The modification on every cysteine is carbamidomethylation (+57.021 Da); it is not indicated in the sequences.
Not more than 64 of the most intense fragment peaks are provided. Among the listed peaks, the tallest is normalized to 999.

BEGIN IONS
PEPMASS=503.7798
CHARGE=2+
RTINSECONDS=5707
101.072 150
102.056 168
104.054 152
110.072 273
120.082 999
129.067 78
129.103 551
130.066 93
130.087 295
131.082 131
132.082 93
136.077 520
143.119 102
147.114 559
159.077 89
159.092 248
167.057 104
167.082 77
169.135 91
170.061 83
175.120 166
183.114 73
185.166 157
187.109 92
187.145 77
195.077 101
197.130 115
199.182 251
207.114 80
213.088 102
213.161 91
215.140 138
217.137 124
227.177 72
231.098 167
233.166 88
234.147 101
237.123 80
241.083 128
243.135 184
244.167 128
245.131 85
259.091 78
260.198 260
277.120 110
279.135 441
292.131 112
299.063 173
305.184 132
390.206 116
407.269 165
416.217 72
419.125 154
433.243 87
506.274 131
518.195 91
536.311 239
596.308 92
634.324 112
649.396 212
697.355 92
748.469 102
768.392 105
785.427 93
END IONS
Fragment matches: 147.114 = y1 +K; 260.198 = y2 +L; 407.269 = y3 +F; 536.311 = y4 +E; 649.396 = y5 +I; 748.469 = y6 +V; 259.091 = b2 +EE; 129.103 = y1-18; 130.087 = y1-17; 241.083 = b2-18; 102.056 = a1; 231.098 = a2; 390.206 = int IEF; 120.082 = immonium F
Candidates, best first:
1) EEVIEFLK, 99%
Modifications: none; Formula: C47H75N9O15; Intensity explained: 38%; Cleavages seen: 6 of 7; Taxon: Candida albicans; Measured neutral mass: 1005.545 Da

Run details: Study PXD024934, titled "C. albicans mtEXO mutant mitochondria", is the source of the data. The biological material was derived from Candida albicans. The sample: material: isolated mitochondria; extract: FASP trypsin digest. The proteins had been digested by trypsin. MS instrument: LTQ Orbitrap Elite | fragmentation: HCD.